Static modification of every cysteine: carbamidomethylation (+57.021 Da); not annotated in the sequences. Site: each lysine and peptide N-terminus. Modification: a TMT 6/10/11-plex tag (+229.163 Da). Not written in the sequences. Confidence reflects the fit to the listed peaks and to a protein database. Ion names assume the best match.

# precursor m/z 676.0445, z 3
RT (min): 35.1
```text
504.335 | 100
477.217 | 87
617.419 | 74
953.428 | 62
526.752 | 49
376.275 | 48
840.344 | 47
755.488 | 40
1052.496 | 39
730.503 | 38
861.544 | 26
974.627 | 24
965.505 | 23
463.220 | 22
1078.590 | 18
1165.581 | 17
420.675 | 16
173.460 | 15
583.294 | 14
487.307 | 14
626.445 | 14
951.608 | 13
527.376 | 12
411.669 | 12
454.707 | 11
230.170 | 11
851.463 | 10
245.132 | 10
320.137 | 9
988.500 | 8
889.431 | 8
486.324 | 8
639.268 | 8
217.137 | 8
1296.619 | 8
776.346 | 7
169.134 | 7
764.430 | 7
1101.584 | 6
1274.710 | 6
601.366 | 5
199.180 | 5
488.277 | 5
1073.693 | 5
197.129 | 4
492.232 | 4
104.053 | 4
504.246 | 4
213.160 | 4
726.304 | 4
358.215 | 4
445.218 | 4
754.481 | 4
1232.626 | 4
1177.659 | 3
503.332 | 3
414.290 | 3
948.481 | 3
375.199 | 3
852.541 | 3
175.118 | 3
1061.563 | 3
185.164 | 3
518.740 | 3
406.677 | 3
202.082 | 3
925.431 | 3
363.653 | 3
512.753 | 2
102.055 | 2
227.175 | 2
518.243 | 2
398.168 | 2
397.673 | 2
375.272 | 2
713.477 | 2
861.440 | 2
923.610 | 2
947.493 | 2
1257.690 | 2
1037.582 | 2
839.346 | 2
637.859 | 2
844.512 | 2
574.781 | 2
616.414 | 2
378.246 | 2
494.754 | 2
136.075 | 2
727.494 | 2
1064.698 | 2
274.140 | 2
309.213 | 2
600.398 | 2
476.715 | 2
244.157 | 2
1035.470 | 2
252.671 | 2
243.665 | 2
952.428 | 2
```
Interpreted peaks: 104.05 immonium M, 185.16 int IV-CO, 199.18 int LI-CO, 202.08 int SN, 213.16 int IV, 217.14 int LM-CO, 227.18 int LI, 230.17 whole tag, 244.16 y2-NH3^2, 245.13 int LM, 252.67 y2^2, 309.21 y3^2, 358.22 int LML, 376.28 y1, 486.32 y2-H2O, 487.31 y2-NH3, 492.23 b2, 504.34 y2, 600.40 y3-NH3, 617.42 y3, 639.27 b3, 713.48 y4-NH3, 726.30 b4, 730.50 y4, 776.35 b5-CH4SO, 840.34 b5, 844.51 y5-NH3, 861.54 y5, 889.43 b6-CH4SO, 925.43 a6, 953.43 b6, 974.63 y6, 988.50 b7-CH4SO, 1035.47 b7-NH3, 1052.50 b7, 1073.69 y7, 1101.58 b8-CH4SO, 1165.58 b8, 1232.63 b9-CH4SO, 1296.62 b9
Call: M(ox)DM(ox)SNIVLMLIQK
Confidence in the match: very high
PTMs: oxidation on M1 and oxidation on M3; Monoisotopic mass: 2025.1078 Da; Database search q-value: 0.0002; Source protein: A-kinase anchor protein 4 (AKAP4, Q5JQC9); Observed mass: 2025.112 Da; Order taken from the database: M1-D2

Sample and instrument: The sample was taken from Homo sapiens. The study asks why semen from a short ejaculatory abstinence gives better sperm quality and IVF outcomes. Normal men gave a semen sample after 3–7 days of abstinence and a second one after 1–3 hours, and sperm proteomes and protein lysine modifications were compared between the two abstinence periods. Sample conditions: material: sperm from semen; clinical group: normal. Proteolysis was carried out with trypsin. For these measurements the instrument was Orbitrap Fusion and fragmentation was done by HCD.